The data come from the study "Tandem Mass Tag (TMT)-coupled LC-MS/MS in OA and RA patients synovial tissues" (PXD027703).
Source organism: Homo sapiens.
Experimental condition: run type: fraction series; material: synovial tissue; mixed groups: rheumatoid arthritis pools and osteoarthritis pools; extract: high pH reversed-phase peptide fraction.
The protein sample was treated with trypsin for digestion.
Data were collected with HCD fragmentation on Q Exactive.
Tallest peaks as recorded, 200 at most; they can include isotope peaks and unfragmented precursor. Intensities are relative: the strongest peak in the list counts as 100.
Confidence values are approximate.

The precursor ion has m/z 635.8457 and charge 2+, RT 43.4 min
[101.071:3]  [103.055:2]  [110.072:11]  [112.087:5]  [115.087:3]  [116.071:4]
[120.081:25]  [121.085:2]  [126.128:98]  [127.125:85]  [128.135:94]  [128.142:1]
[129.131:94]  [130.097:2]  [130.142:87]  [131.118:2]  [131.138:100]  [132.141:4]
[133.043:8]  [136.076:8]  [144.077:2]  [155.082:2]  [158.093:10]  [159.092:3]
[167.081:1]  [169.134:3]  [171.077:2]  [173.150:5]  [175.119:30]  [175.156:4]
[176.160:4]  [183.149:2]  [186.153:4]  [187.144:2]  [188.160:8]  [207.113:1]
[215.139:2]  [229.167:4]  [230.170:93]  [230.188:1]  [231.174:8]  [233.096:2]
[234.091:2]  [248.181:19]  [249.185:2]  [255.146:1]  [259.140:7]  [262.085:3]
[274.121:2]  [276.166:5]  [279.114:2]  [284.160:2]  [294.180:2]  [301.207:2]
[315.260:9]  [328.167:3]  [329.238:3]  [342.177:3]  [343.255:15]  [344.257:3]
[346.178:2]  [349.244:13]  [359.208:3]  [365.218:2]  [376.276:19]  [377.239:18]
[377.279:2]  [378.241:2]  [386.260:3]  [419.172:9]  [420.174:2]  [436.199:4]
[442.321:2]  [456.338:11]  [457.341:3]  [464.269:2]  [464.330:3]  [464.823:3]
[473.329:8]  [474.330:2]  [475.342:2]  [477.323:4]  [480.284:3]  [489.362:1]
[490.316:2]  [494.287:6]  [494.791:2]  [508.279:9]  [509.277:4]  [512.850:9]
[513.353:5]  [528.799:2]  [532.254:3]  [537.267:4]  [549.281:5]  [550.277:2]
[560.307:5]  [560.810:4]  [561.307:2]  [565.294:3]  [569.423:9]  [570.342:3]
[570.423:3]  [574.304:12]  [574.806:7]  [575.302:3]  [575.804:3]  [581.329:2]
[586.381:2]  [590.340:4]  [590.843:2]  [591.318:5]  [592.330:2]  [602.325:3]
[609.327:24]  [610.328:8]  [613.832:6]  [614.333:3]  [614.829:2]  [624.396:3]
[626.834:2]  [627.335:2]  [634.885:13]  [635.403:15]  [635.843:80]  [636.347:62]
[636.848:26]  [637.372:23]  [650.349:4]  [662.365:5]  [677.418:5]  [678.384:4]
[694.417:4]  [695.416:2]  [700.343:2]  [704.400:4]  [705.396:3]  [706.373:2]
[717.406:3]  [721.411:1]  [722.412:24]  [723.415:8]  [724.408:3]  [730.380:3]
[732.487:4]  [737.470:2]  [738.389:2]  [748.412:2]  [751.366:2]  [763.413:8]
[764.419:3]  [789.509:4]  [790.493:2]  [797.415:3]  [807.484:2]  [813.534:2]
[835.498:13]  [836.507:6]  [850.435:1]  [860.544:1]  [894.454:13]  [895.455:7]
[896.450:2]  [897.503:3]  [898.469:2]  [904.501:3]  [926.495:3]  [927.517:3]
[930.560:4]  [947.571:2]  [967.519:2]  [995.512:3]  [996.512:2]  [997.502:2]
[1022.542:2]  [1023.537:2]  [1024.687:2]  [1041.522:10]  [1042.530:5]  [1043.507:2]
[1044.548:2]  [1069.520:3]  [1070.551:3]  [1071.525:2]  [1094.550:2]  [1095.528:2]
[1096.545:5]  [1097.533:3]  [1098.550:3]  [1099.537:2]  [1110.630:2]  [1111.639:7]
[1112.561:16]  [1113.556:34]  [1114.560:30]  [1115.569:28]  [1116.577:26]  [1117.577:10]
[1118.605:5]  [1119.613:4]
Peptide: [TMT6plex]-FMTILC[Carbamidomethyl]TR 99%
Mods: a TMT 6/10/11-plex tag on the N-terminus and carbamidomethylation on C6; Chemical formula: C53[13C]4H96N13[15N]O14S2; Calculated monoisotopic mass: 1269.6776 Da; Mass error: -0.6 ppm; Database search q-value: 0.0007; Source protein: Annexin A6 (ANXA6, P08133); Location: 547-554; Species: Homo sapiens; Stretches of unproven order: none
What each peak is: 131.138 [tag reporter], 126.128 [tag reporter], 129.131 [tag reporter], 128.135 [tag reporter], 230.170 [whole tag], 130.142 [tag reporter], 127.125 [tag reporter], 635.843 [precursor²⁺], 636.347 [precursor²⁺ M+1], 175.119 [y1], 636.848 [precursor²⁺ M+2], 120.081 [F immonium], 722.412 [b4], 609.327 [b3], 377.239 [b1], 894.454 [y7], 835.498 [b5], 349.244 [a1], 158.093 [y1-NH3], 508.279 [b2], 419.172 [y3-NH3], 231.174 [whole tag M+1], 610.328 [b3 M+1], 723.415 [b4 M+1], 133.043 [C(cam) immonium], 763.413 [y6], 895.455 [y7 M+1], 259.140 [y2-NH3], 836.507 [b5 M+1], 112.087 [R-NH3 immonium], 549.281 [y4], 276.166 [y2], 662.365 [y5], 591.318 [b3-H2O], 704.400 [b4-H2O], 694.417 [a4], 436.199 [y3], 132.141 [tag reporter M+1], 532.254 [y4-NH3], 764.419 [y6 M+1], 328.167 [int. MTI-H2O], 480.284 [a2], 581.329 [a3], 378.241 [b1 M+1], 121.085 [F immonium M+1], 346.178 [int. MTI], 420.174 [y3-NH3 M+1], 695.416 [a4 M+1], 128.142 [tag reporter]